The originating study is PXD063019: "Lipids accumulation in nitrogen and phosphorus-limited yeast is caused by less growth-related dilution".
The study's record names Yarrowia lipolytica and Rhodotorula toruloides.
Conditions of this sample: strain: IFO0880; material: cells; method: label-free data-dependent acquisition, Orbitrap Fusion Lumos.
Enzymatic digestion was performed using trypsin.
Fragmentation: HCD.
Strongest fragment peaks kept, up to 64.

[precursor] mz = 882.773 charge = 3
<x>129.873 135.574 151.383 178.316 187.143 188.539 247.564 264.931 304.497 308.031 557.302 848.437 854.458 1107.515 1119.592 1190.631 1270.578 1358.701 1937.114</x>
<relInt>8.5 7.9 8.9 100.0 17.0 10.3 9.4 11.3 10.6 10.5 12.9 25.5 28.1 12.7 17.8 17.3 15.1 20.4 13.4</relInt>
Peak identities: 848.437 = y8 | 1119.592 = y11 | 1190.631 = y12
Peptide candidates: {"LSSTPAPSSSGSAASPAAGTLTVSIDDAK": "tentative, 60%"}